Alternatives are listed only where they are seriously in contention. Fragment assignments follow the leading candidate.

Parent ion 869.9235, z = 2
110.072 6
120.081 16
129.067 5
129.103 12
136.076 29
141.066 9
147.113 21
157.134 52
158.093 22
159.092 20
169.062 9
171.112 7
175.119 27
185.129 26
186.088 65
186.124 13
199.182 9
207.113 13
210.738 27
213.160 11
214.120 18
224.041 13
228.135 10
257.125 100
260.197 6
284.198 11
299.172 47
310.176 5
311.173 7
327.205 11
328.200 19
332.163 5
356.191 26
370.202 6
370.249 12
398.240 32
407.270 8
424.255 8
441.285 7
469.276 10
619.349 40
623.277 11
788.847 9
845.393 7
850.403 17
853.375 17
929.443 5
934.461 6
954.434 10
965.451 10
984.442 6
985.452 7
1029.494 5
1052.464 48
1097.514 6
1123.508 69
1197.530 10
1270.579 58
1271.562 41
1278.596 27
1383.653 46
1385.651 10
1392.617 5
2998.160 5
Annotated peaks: F immonium = 120.081, a2 = 158.093, W immonium = 159.092, b2-NH3 = 169.062, int AV = 171.112, y1 = 175.119, b2 = 186.088, int VL = 213.160, int NL = 228.135, b3 = 257.125, int AVL = 284.198, int QAV = 299.172, a4 = 328.200, b4 = 356.191, a5 = 441.285, b5 = 469.276, y4 = 623.277, y6 = 850.403, y8 = 1052.464, y9 = 1123.508, y10 = 1270.579, y11 = 1383.653
Proposed peptides:
- GQAVLFASDNLTEW[Dioxidation]R, probability 0.85
PTMs: dioxidation on W14
Elemental formula: C76H115N21O26
Calculated monoisotopic mass: 1737.8322 Da
Protein match: Sucrose-6-phosphate hydrolase (sacA, P07819)
Location: 185-199
Protein's organism: Bacillus subtilis
Observed mass: 1737.832 Da
Residues the ladder does not order: G1-Q2, S8-D9, N10-L11, T12-W14

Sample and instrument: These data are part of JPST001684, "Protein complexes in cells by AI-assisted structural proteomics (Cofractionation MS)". Derived from Bacillus subtilis subsp. subtilis str. 168. Sample conditions: strain: 168. Cleavage enzyme: trypsin. Spectra from Q Exactive.